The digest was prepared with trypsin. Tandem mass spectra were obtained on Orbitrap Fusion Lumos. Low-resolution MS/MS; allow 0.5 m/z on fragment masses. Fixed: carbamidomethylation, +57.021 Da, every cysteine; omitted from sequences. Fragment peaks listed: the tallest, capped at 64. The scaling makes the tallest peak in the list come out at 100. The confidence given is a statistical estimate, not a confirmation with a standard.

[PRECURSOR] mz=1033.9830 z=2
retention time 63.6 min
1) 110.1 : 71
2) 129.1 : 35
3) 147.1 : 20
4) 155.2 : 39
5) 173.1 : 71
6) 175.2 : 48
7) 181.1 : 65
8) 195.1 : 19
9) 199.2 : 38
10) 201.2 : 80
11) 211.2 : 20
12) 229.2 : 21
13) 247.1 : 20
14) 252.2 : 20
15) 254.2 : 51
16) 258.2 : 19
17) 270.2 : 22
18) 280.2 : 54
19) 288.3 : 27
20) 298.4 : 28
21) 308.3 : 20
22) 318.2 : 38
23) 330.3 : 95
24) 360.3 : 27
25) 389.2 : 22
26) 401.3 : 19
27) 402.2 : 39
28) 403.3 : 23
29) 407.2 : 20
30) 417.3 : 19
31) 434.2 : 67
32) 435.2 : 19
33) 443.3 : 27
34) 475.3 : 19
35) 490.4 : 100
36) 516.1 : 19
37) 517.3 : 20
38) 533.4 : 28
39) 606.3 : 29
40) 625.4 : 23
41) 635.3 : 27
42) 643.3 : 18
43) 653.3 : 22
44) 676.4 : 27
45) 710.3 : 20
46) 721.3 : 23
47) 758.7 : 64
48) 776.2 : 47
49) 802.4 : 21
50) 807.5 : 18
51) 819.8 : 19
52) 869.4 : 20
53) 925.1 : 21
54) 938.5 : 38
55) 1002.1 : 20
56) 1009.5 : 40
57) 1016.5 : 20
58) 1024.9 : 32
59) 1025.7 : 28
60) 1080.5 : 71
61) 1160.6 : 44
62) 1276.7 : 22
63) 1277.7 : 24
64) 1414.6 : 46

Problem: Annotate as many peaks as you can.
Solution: y4 (490.4), b3 (330.3), b2 (201.2), a2 (173.1), y10 (1080.5), H immonium (110.1), y1 (175.2), y13 (1414.6), y9 (1009.5), y8 (938.5), precursor-H2O 2+ (1024.9), b6-H2O (635.3), y6 (676.4), a6 (625.4), b6 (653.3), y3 (389.2), y17-H2O 2+ (925.1), y16 2+ (869.4), b7 (710.3), a4 (401.3), y2-H2O (258.2), y15 2+ (819.8), b5 (516.1), y7 (807.5)

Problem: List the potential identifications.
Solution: TVEVSHGNYAAMMADTITR (prob. 99%)

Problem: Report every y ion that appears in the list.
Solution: y1, y3, y4, y6, y7, y8, y9, y10, y13, y15 and y16.